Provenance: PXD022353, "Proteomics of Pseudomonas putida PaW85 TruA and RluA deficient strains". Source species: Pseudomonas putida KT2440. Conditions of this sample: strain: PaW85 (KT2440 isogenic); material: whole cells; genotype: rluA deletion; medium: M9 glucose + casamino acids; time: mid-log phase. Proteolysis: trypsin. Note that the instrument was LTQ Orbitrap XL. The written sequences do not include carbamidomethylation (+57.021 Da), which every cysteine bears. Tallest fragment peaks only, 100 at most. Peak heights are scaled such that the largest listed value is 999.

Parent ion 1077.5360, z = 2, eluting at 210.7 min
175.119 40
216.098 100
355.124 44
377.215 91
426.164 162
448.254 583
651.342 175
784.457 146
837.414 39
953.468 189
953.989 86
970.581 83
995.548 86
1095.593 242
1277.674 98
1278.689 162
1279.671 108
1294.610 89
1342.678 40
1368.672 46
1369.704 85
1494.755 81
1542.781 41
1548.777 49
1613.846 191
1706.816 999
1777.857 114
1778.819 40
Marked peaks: y1 at 175.119; b3 at 377.215; b4 at 448.254; y5 at 651.342; y7 at 837.414; y17^2 at 953.468; y11 at 1294.610; y13 at 1494.755; y15 at 1706.816; y16 at 1777.857
Best hit: TFKAPDSLSEQIADYLAER
Certainty: fairly high, 90%
PTMs: none
Chemical formula: C95H148N24O33
Precursor mass error: -3.1 ppm
Bonds covered: 8 of 18
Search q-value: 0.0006
Protein match: Transcriptional regulator, GntR family (PP_4277, Q88F22)
Organism: Pseudomonas putida
Precursor neutral mass: 2153.057 Da